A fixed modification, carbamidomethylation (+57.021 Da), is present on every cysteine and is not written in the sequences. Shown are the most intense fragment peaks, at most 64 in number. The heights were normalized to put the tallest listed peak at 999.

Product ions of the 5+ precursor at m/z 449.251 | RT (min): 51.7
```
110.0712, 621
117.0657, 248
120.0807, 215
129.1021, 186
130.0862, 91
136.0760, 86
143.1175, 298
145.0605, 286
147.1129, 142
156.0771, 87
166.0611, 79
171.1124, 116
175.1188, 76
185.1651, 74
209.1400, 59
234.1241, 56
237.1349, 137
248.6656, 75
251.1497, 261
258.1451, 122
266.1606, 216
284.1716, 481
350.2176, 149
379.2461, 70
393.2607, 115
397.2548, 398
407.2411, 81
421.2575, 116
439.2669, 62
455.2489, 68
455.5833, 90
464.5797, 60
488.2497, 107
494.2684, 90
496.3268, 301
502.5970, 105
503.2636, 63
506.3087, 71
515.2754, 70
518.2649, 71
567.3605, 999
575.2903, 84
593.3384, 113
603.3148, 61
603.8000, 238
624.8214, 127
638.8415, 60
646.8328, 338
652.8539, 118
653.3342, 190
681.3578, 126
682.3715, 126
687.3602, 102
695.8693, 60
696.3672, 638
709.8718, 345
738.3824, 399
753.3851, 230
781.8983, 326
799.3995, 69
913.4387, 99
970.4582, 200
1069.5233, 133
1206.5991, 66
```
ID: SGLVHVGDELREVNGIAVLHK
Confidence: very high, 99%
Next best: none in contention
Modifications: none; Chemical formula: C98H164N30O30; Share of listed intensity explained: 66%; Bonds covered: 13 of 20; Observed mass: 2241.219 Da; Order taken from the database: S1-G2, V4-H5, G7-E12
Explained peaks: immonium H 110.0712; a2 117.0657; y1-H2O 129.1021; y1-NH3 130.0862; internal GL-CO 143.1175; b2 145.0605; y1 147.1129; internal GL 171.1124; internal VH-CO 209.1400; internal VH 237.1349; y4(2+) 248.6656; internal LH 251.1497; b3 258.1451; y2-H2O 266.1606; y2 284.1716; internal LVH 350.2176; y3-H2O 379.2461; y3 397.2548; internal GLVH 407.2411; internal AVLH 421.2575; b13(3+) 464.5797; b5 494.2684; y4 496.3268; b14(3+) 502.5970; y5 567.3605; b6 593.3384; b12(2+) 646.8328; b13-H2O(2+) 687.3602; b13(2+) 696.3672; b14(2+) 753.3851; b15(2+) 781.8983

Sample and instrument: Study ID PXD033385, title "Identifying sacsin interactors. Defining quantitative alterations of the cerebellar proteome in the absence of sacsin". The study covers Homo sapiens and Mus musculus. Sample details: strain: C57BL/6; material: cerebellum; genotype: Sacs knockout; extract: whole tissue lysate (8 M urea); method: Orbitrap Exploris 480. Enzyme used for proteolysis: trypsin. Method used for fragmentation: HCD.